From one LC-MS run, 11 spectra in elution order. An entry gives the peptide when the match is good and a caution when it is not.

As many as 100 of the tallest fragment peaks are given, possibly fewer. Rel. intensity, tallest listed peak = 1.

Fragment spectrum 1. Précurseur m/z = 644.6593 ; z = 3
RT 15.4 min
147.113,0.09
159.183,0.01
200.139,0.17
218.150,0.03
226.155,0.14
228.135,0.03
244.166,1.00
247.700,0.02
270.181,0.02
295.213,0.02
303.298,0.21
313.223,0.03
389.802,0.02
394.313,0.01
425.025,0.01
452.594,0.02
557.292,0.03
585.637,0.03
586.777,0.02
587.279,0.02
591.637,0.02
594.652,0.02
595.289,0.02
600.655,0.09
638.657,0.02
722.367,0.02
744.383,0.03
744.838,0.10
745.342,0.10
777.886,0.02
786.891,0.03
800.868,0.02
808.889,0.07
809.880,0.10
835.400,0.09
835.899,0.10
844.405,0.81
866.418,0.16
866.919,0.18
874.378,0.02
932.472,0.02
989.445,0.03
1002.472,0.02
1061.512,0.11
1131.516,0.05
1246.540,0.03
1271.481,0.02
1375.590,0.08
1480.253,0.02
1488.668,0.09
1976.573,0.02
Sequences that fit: unassigned

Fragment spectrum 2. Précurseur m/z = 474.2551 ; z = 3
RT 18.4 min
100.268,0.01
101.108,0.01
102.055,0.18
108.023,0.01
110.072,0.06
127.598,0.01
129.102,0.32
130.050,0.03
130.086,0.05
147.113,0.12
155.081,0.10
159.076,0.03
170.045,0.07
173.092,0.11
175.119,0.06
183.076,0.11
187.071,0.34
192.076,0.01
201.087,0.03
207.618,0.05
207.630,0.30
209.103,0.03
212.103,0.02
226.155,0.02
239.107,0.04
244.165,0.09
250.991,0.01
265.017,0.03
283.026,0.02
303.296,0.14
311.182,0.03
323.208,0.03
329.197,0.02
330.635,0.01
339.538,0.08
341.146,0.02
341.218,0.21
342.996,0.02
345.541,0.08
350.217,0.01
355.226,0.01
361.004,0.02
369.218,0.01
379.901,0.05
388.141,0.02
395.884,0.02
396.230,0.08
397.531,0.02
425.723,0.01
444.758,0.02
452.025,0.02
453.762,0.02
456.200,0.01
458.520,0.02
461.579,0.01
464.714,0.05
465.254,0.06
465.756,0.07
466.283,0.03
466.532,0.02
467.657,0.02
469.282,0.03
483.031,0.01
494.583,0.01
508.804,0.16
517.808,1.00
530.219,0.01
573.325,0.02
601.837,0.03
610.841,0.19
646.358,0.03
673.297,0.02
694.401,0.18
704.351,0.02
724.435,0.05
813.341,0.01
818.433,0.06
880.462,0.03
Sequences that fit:
  EAGEPGRPGTKPPK | confident
Peak assignments: 147.11 (y1) | 244.17 (y2) | 341.22 (y3) | 724.44 (y7) | 469.28 (y9++) | 517.81 (y10++) | 610.84 (y12++) | 646.36 (y13++) | 201.09 (b2) | 129.10 (y1-H2O) | 130.09 (y1-NH3) | 226.16 (y2-H2O) | 323.21 (y3-H2O) | 508.80 (y10-H2O++) | 573.33 (y11-H2O++) | 601.84 (y12-H2O++) | 183.08 (b2-H2O) | 102.06 (a1) | 173.09 (a2) | 155.08 (int. PG) | 159.08 (int. GT) | 187.07 (int. GE) | 311.18 (int. PGR) | 341.15 (int. GEPG) | 465.25 (int. PGRPG) | 101.11 (Imm-K)

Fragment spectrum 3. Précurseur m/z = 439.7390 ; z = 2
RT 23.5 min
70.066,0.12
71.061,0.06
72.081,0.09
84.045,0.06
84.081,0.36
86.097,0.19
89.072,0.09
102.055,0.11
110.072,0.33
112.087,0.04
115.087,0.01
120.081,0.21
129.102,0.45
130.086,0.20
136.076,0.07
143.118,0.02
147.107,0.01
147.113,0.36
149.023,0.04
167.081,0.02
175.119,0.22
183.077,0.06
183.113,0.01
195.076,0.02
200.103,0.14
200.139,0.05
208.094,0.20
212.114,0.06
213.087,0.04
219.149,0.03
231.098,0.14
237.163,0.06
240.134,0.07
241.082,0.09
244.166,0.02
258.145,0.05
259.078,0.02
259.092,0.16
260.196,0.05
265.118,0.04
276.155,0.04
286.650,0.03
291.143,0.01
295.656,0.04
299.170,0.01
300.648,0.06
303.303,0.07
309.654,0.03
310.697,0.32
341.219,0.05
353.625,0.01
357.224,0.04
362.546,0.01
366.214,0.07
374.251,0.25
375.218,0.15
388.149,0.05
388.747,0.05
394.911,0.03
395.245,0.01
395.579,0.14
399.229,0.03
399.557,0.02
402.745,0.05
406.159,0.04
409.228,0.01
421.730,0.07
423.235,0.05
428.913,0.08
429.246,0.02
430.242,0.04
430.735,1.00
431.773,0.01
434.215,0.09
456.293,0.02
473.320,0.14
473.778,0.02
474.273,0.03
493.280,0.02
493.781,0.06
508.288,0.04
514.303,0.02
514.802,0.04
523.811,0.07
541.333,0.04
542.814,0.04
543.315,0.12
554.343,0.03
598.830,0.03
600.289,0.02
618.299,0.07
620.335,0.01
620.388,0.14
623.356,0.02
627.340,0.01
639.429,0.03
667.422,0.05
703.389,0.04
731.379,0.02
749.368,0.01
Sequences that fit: unknown

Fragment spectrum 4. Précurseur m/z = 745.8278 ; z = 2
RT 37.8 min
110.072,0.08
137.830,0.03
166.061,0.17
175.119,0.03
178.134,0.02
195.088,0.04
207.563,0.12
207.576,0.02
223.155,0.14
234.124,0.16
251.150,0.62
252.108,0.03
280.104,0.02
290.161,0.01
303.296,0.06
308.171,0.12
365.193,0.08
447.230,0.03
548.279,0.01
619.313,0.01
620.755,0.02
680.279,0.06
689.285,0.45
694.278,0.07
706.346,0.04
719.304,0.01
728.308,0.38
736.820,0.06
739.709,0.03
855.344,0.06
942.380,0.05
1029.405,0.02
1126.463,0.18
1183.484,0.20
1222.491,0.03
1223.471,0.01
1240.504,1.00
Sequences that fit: unassigned

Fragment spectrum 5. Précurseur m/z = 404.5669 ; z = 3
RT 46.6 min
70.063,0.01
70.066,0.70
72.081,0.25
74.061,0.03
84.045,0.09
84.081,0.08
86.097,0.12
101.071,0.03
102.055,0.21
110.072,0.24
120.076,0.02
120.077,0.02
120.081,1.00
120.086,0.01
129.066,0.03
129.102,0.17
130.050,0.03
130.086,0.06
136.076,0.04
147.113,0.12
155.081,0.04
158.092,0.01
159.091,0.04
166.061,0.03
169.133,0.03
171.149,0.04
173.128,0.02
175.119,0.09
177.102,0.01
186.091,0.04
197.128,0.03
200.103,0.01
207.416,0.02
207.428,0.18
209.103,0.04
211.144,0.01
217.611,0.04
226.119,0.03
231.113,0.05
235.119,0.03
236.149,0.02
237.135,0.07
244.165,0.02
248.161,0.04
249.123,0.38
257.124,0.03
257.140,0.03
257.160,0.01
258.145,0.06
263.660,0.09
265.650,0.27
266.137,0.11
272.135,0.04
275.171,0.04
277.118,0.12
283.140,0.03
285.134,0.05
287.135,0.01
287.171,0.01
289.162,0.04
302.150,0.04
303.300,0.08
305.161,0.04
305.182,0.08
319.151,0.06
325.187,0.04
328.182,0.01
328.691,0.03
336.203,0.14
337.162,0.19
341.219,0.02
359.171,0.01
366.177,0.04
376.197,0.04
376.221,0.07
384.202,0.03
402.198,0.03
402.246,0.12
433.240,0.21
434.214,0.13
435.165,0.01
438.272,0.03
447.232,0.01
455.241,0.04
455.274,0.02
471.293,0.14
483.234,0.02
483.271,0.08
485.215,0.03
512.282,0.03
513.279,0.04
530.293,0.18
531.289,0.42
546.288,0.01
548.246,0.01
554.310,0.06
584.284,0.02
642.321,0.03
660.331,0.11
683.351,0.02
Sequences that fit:
  HAQPPPLPVQK | confident
Peak assignments: 147.11 (y1) | 74.06 (y1++) | 275.17 (y2) | 471.29 (y4) | 236.15 (y4++) | 341.22 (y6++) | 438.27 (y8++) | 209.10 (b2) | 337.16 (b3) | 434.21 (b4) | 217.61 (b4++) | 266.14 (b5++) | 129.10 (y1-H2O) | 130.09 (y1-NH3) | 257.16 (y2-H2O) | 258.15 (y2-NH3) | 319.15 (b3-H2O) | 325.19 (int. PVQ) | 70.07 (Imm-P) | 72.08 (Imm-V) | 84.05 (Imm-Q-NH3) | 84.08 (Imm-K-NH3) | 86.10 (Imm-L/I) | 101.07 (Imm-Q) | 110.07 (Imm-H)
Likely co-fragmented peptide: VVHFAEPGAGTK, 3+, precursor 404.88. Ions: 248.16 (y2) | 305.18 (y3) | 336.20 (b3) | 376.22 (y4) | 433.24 (y5) | 483.27 (b4) | 530.29 (y6) | 554.31 (b5) | 683.35 (b6)

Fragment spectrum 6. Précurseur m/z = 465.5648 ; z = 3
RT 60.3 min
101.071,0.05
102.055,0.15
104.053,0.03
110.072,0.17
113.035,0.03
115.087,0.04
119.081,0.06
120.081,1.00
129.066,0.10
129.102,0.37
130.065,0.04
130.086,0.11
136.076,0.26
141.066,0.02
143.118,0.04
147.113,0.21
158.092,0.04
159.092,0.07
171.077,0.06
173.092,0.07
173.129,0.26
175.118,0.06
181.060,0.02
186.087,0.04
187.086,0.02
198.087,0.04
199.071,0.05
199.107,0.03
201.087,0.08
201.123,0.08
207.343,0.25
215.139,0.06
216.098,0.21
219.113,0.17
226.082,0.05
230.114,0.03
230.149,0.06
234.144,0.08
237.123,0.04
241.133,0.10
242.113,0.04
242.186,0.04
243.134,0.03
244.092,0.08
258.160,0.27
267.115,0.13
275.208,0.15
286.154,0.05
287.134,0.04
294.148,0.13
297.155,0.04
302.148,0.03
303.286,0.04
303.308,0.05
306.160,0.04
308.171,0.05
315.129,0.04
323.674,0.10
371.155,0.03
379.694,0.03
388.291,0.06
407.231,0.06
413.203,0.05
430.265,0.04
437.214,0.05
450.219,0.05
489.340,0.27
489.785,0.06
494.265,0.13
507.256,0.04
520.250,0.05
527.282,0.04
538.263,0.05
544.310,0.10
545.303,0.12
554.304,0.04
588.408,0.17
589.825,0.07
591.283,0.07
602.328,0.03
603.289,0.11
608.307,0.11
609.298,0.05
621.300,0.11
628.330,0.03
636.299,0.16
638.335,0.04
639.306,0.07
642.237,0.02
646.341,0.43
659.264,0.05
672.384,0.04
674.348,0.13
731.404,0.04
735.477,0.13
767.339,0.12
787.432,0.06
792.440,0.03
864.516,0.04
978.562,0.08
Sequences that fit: unassigned
Several fragments fit a peptide of similar m/z: TNAENEFVTIKK, 3+, precursor 465.25. Ions: 147.11 (y1) | 216.10 (b2) | 275.21 (y2) | 287.13 (b3) | 388.29 (y3) | 489.34 (y4) | 588.41 (y5) | 659.26 (b6) | 735.48 (y6) | 864.52 (y7) | 978.56 (y8)

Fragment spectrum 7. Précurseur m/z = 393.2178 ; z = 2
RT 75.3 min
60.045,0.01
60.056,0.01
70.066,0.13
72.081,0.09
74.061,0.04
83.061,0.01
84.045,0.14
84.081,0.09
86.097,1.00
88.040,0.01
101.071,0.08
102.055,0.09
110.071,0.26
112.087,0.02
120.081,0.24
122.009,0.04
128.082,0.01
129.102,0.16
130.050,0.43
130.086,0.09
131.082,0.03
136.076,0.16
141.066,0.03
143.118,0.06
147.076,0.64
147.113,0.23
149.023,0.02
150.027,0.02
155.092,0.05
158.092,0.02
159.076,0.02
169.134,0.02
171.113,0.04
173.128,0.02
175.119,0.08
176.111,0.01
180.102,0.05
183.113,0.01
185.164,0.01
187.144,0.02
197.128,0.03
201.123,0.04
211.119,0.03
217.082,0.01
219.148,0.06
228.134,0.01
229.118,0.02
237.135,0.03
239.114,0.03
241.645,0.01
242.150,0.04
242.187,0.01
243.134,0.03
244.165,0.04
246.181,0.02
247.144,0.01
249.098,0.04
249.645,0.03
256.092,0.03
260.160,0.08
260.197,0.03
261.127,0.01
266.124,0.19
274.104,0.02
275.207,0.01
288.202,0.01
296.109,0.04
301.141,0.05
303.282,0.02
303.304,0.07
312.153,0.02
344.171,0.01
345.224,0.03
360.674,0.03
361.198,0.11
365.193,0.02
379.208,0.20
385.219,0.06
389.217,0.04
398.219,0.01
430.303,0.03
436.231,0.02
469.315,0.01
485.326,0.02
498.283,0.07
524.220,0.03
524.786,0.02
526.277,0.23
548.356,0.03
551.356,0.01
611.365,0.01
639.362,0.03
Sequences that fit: unidentified

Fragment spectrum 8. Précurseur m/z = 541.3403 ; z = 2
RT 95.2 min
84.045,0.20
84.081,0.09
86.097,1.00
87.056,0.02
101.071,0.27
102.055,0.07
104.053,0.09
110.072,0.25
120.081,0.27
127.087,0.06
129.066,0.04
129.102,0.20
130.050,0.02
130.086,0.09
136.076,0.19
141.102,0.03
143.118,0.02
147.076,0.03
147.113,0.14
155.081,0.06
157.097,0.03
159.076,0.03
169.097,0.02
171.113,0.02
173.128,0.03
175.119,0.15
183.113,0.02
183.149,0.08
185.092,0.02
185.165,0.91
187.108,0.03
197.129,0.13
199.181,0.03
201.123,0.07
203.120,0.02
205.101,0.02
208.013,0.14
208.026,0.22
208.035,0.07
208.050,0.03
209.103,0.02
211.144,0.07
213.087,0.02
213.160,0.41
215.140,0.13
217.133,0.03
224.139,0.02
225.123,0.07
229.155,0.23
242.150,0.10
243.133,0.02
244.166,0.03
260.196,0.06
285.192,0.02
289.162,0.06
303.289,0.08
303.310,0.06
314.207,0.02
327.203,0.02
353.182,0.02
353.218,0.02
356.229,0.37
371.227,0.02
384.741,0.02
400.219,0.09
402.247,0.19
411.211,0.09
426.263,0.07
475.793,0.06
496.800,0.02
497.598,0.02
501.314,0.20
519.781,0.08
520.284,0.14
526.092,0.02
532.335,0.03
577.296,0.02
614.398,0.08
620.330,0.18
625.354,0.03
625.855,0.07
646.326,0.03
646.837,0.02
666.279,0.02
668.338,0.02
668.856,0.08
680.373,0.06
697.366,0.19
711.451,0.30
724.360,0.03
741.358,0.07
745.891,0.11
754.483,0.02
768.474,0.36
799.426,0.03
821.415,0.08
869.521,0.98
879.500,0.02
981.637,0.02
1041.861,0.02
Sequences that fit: none found

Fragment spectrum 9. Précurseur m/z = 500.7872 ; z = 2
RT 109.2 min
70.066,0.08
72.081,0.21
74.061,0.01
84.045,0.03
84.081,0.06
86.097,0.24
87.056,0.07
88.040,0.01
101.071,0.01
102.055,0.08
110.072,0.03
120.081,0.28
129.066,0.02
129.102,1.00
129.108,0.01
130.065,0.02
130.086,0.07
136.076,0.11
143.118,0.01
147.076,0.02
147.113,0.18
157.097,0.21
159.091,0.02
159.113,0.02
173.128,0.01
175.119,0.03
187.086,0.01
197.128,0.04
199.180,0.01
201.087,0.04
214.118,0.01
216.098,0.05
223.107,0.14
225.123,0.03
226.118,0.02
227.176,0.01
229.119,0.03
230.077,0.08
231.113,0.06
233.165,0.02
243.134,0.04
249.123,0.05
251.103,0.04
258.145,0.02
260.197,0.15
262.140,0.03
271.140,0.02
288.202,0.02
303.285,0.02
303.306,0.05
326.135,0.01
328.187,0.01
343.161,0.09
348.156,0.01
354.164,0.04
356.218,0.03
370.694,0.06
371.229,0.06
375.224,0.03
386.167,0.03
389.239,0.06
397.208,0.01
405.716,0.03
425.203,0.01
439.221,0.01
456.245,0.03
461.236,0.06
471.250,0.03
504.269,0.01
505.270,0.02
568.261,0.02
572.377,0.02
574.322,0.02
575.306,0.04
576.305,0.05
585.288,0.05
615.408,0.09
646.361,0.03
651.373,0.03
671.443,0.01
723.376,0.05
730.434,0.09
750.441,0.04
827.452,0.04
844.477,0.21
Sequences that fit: unidentified

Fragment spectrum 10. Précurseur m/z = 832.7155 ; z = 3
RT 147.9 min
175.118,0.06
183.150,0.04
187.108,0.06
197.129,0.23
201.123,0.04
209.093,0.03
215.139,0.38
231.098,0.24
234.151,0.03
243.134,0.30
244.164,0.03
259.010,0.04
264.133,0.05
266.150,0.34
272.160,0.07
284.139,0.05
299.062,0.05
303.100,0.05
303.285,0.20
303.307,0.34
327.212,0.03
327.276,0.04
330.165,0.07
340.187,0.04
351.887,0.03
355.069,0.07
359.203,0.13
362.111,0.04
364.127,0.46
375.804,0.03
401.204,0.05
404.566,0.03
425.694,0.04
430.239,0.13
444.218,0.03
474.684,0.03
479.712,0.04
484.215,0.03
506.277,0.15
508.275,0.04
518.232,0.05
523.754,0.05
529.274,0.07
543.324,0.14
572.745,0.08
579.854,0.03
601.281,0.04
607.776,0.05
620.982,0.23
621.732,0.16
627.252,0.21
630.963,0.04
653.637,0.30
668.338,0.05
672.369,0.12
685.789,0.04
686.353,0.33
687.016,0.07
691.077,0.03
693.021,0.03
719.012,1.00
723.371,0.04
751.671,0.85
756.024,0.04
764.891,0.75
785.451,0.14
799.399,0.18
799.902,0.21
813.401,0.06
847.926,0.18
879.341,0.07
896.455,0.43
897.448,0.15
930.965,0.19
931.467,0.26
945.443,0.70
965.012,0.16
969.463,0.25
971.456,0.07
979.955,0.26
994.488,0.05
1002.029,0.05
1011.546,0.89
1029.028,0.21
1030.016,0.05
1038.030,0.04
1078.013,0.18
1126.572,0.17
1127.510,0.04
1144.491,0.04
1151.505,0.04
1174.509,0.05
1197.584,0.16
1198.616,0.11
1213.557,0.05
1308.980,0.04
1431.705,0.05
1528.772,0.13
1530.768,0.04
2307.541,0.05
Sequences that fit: unknown

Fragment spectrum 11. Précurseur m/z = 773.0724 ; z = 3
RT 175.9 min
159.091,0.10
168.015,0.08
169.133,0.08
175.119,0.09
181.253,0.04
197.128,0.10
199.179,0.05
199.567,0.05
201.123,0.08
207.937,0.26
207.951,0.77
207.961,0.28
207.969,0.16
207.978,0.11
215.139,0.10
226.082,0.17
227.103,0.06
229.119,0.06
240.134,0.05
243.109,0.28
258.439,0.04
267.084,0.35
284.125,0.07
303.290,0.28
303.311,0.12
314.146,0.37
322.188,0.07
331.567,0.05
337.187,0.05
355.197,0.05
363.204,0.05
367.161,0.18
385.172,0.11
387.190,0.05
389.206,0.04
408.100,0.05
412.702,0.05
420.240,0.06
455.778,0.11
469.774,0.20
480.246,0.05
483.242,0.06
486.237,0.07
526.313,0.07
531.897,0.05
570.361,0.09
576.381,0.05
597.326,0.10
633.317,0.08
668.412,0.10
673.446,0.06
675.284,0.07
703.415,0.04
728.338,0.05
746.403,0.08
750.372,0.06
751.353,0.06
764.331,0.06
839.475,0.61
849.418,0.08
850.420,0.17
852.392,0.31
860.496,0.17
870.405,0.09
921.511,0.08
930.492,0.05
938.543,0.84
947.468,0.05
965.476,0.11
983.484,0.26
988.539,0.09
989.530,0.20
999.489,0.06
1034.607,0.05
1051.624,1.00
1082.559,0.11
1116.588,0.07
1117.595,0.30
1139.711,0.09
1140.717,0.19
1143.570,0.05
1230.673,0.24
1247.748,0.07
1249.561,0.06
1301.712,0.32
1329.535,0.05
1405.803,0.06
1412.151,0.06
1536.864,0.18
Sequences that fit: no confident match

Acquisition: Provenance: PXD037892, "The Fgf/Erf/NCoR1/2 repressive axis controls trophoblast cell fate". This one is from Mus musculus. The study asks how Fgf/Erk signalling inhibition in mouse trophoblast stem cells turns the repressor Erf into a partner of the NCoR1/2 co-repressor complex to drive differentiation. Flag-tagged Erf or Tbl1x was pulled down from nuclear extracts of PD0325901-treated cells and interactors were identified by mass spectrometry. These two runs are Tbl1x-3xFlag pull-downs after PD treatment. The sample: strain: TSGFP trophoblast stem cell line; material: trophoblast stem cells; genotype: Tbl1x-3xFlag overexpression; treatment: PD0325901; dose: 3 µM; extract: anti-FLAG co-immunoprecipitation of nuclear extract, on-bead digest; method: Q Exactive HF. Proteolysis: trypsin. Ions fragmented via HCD.